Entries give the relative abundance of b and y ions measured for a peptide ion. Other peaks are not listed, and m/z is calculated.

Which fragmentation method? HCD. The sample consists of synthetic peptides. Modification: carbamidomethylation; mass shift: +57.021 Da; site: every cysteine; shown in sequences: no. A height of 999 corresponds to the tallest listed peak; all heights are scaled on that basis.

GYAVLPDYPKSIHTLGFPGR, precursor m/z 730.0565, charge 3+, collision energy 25
175.119 / 3 (y1)
221.092 / 56 (b2)
292.129 / 212 (b3)
329.193 / 17 (y3)
374.211 / 2 (y7^2)
391.198 / 217 (b4)
442.741 / 18 (y8^2)
504.282 / 123 (b5)
533.283 / 37 (y5)
542.799 / 3 (y10^2)
601.334 / 3 (b6)
606.846 / 5 (y11^2)
646.367 / 26 (y6)
655.372 / 48 (y12^2)
716.361 / 4 (b7)
721.377 / 16 (b13^2)
736.904 / 90 (y13^2)
747.415 / 32 (y7)
771.901 / 9 (b14^2)
794.418 / 27 (y14^2)
828.443 / 8 (b15^2)
842.944 / 999 (y15^2)
856.954 / 2 (b16^2)
879.425 / 3 (b8)
884.474 / 21 (y8)
899.486 / 273 (y16^2)
949.020 / 61 (y17^2)
984.539 / 53 (y18^2)
997.558 / 4 (y9)
1007.525 / 1 (b19^2)
1084.590 / 8 (y10)
1191.604 / 1 (b11)
1212.685 / 2 (y11)
1304.688 / 4 (b12)
1309.738 / 12 (y12)
1472.801 / 1 (y13)

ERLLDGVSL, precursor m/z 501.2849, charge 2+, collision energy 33
132.102 / 499 (y1)
219.134 / 999 (y2)
286.151 / 41 (b2)
318.202 / 2 (y3)
342.687 / 9 (b6^2)
375.224 / 1 (y4)
392.222 / 5 (b7^2)
399.235 / 28 (b3)
435.738 / 85 (b8^2)
512.319 / 60 (b4)
627.346 / 305 (b5)
684.367 / 622 (b6)
783.436 / 530 (b7)
870.468 / 155 (b8)

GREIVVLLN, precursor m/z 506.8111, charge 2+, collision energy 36
133.061 / 694 (y1)
214.130 / 26 (b2)
246.145 / 187 (y2)
278.166 / 14 (b5^2)
327.700 / 11 (b6^2)
343.172 / 35 (b3)
359.229 / 7 (y3)
456.257 / 73 (b4)
555.325 / 360 (b5)
654.393 / 976 (b6)
767.477 / 999 (b7)
880.561 / 191 (b8)

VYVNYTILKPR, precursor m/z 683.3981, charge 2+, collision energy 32
175.119 / 85 (y1)
263.139 / 999 (b2)
272.172 / 342 (y2)
362.207 / 107 (b3)
364.245 / 22 (y6^2)
400.267 / 219 (y3)
445.777 / 68 (y7^2)
476.250 / 67 (b4)
502.798 / 145 (y8^2)
513.351 / 310 (y4)
552.332 / 231 (y9^2)
626.435 / 293 (y5)
633.864 / 137 (y10^2)
639.314 / 46 (b5)
727.482 / 759 (y6)
740.361 / 13 (b6)
853.445 / 7 (b7)
890.546 / 467 (y7)
1004.589 / 922 (y8)
1103.657 / 606 (y9)
1266.720 / 60 (y10)

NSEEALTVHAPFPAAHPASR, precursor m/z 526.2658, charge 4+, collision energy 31
175.119 / 64 (y1)
202.082 / 237 (b2)
215.624 / 52 (y4^2)
237.130 / 59 (y7^3)
284.154 / 126 (y5^2)
319.672 / 33 (y6^2)
331.125 / 81 (b3)
333.188 / 42 (y3)
403.717 / 900 (y8^2)
420.220 / 304 (y12^3)
430.241 / 999 (y4)
453.242 / 115 (y13^3)
460.167 / 30 (b4)
477.251 / 145 (y9^2)
486.925 / 205 (y14^3)
491.235 / 27 (b9^2)
524.620 / 260 (y15^3)
525.778 / 678 (y10^2)
548.299 / 469 (y16^3)
561.296 / 336 (y11^2)
567.300 / 200 (y5)
591.313 / 448 (y17^3)
629.826 / 422 (y12^2)
634.327 / 266 (y18^3)
638.337 / 187 (y6)
663.338 / 136 (y19^3)
679.360 / 134 (y13^2)
709.374 / 101 (y7)
729.884 / 132 (y14^2)
732.859 / 36 (b14^2)
786.426 / 72 (y15^2)
806.427 / 440 (y8)
886.466 / 46 (y17^2)
953.495 / 75 (y9)
1050.548 / 270 (y10)